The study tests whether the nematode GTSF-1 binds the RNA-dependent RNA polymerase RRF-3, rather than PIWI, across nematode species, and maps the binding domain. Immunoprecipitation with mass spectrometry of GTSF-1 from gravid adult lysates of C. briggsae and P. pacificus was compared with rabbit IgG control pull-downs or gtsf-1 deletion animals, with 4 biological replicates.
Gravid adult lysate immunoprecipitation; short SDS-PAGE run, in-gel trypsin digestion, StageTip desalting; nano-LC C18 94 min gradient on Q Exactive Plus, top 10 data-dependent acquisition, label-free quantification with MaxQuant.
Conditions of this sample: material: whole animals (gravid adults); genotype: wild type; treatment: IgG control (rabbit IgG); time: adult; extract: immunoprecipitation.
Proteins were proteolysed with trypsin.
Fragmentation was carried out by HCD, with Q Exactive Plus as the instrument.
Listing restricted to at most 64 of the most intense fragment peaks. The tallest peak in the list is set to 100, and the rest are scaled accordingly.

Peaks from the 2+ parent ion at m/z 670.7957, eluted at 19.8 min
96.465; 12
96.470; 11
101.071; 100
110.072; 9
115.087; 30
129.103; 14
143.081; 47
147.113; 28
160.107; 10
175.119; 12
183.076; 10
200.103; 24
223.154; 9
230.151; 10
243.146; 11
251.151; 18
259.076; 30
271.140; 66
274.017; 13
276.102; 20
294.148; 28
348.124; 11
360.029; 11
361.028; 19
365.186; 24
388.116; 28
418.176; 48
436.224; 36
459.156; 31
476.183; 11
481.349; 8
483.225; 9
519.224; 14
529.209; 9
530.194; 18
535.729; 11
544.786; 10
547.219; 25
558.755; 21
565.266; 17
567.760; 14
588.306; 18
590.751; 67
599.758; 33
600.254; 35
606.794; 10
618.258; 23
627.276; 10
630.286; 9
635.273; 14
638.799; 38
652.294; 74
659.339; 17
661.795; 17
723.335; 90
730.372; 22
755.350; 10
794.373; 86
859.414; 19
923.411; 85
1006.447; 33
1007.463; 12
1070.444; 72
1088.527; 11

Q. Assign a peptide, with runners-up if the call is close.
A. AAQM(ox)EAASEAAM(ox)K (near certain, 99%)

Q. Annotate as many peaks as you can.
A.
| m/z | ion |
|---|---|
| 101.071 | imm. Q |
| 115.087 | a2 |
| 129.103 | y1-H2O |
| 143.081 | b2 |
| 147.113 | y1 |
| 200.103 | int. AQ |
| 230.151 | y2-CH4SO |
| 243.146 | a3 |
| 271.140 | b3 |
| 276.102 | int. QM(ox) |
| 294.148 | y2 |
| 348.124 | int. M(ox)EA |
| 365.186 | y3 |
| 418.176 | b4 |
| 436.224 | y4 |
| 476.183 | int. AQM(ox)E |
| 519.224 | a5 |
| 529.209 | b5-H2O |
| 530.194 | b5-NH3 |
| 535.729 | y10 2+ |
| 547.219 | b5 |
| 565.266 | y5 |
| 567.760 | y11-CH4SO 2+ |
| 590.751 | y11-H2O 2+ |
| 599.758 | y11 2+ |
| 618.258 | b6 |
| 635.273 | y12 2+ |
| 638.799 | p-CH4SO 2+ |
| 652.294 | y6 |
| 659.339 | y7-CH4SO |
| 661.795 | p-H2O 2+ |
| 723.335 | y7 |
| 730.372 | y8-CH4SO |
| 794.373 | y8 |
| 859.414 | y9-CH4SO |
| 923.411 | y9 |
| 1006.447 | y10-CH4SO |
| 1070.444 | y10 |